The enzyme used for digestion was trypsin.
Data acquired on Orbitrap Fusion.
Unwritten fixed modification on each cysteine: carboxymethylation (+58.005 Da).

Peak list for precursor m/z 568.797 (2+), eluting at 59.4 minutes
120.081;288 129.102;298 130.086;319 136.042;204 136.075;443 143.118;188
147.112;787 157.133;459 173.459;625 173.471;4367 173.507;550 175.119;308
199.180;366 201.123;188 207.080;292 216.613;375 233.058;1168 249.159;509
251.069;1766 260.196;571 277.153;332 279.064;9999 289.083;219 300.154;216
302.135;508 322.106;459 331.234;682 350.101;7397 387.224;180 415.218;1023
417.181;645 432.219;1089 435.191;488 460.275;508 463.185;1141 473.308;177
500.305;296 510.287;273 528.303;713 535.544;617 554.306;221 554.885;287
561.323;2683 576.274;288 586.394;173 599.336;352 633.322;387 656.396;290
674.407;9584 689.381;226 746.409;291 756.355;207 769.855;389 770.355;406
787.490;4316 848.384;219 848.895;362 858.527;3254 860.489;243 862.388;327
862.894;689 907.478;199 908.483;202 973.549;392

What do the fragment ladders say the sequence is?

The precursor has m/z 568.797 and charge 2+, which gives a neutral mass of 1135.579 Da.

y ladder as read from the C-terminus, with water plus a proton (19.018) as the base:
y1 147.112: +128.094 = K
y2 260.196: +113.084 = L/I
y3 331.234: +71.038 = A
y4 460.275: +129.041 = E
y5 561.323: +101.048 = T
y6 674.407: +113.084 = L/I
y7 787.490: +113.083 = L/I
y8 858.527: +71.037 = A
y9 973.549: +115.022 = D
From: last y ion; to: whole peptide (MH+); difference: 163.04 = M(+31.99)

b ladder, read from the N-terminal end, beginning with a proton (1.007):
b2 279.064: +278.057 = a mass that would fit M + M(+15.99)
b3 350.101: +71.037 = A
b4 463.185: +113.084 = L/I
b5 576.274: +113.089 = L/I

Match = M(+31.99)DAILTEAIK, mass (calc.) = 1135.579 Da. Note that the steps do not separate L from I.

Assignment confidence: probable, 90%
Labelled peaks:
147.112: y1
260.196: y2
331.234: y3
460.275: y4
561.323: y5
674.407: y6
787.490: y7
858.527: y8
973.549: y9
279.064: b2
350.101: b3
463.185: b4
576.274: b5
129.102: y1-H2O
130.086: y1-NH3
656.396: y6-H2O
136.042: a1
251.069: a2
322.106: a3
435.191: a4
300.154: internal DAI
302.135: internal TEA
415.218: internal LTEA